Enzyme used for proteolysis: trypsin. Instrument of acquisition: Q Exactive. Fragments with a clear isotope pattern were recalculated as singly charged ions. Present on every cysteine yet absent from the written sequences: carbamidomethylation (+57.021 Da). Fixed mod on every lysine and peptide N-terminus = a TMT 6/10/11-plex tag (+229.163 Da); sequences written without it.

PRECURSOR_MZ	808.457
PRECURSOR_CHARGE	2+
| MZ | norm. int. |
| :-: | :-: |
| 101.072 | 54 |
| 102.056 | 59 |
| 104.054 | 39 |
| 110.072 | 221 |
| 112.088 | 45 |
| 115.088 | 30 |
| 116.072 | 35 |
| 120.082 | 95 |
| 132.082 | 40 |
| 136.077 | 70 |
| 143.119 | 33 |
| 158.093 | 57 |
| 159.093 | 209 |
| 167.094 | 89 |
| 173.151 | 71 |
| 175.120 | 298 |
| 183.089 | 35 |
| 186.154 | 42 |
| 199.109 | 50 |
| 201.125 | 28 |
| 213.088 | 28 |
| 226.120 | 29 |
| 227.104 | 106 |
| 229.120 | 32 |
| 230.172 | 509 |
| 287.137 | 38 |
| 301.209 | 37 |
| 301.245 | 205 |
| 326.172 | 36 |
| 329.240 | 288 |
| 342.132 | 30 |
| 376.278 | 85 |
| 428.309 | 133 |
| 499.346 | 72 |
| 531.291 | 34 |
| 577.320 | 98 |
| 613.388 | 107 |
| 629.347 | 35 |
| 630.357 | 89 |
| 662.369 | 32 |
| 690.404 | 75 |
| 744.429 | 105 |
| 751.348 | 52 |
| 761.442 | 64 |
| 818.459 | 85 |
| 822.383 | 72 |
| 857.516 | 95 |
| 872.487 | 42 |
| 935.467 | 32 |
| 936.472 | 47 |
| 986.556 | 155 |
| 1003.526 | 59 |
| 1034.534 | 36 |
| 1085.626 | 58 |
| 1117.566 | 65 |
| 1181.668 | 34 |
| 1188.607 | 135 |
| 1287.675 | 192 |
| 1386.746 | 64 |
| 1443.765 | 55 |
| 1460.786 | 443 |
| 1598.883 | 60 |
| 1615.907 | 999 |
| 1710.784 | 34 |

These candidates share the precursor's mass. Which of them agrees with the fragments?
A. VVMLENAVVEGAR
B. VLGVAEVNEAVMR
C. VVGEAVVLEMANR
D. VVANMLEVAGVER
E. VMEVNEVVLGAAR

VVANMLEVAGVER, choice D.

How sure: 99%
Annotated peaks:
102.056 → imm E
104.054 → imm M
112.088 → imm R-NH3
158.093 → y1-NH3
175.120 → y1
230.172 → cleaved tag
287.137 → y2-NH3
301.245 → a1
329.240 → b1
428.309 → b2
499.346 → b3
531.291 → y5
613.388 → b4
630.357 → y6
744.429 → b5
857.516 → b6
872.487 → y8
986.556 → b7
1003.526 → y9
1085.626 → b8
1117.566 → y10
1188.607 → y11
1287.675 → y12
1615.907 → precursor